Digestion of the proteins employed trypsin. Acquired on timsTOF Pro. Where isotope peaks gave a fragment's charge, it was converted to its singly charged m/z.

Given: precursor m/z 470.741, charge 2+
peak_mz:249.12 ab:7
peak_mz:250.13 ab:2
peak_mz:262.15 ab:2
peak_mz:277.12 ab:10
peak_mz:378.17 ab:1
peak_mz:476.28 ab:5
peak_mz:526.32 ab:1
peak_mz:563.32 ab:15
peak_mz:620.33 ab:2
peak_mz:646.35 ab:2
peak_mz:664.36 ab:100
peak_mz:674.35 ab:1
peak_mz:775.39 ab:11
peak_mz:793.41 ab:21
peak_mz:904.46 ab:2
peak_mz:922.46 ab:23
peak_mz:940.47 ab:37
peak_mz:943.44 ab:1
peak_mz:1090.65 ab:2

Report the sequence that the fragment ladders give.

The 2+ precursor ion, m/z 470.741, has neutral mass 939.467 Da.

In the y series, reading runs from the C-terminus and begins at water plus a proton (19.018):
y2 262.15: +243.13 = a gap (could be D + K, or R + S, in either order)
y? 476.28: +214.13 = a gap (could be L/I + T, in either order)
y? 563.32: +87.04 = S
y? 664.36: +101.04 = T
y? 793.41: +129.05 = E
Gap between the last y ion and the whole peptide (MH+): 147.06 = F

The b series goes from the N-terminus, and its starting value is a proton (1.007):
b2 277.12: +276.11 = a gap (could be E + F, in either order)
b3 378.17: +101.05 = T

Sequence with mass gaps: FETS(214.13 Da)(243.13 Da).

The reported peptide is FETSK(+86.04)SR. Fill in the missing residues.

The gap of 214.13 is K(+86.04), calculated 214.132.
The gap of 243.13 is SR, calculated 243.133.
Its calculated mass is 939.466 Da, and the precursor gives 939.467.

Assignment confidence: 90%
Labelled peaks: 664.36: y5; 940.47: precursor; 793.41: y6; 563.32: y4; 775.39: y6-H2O; 277.12: b2; 249.12: a2; 476.28: y3; 646.35: y5-H2O; 262.15: y2; 378.17: b3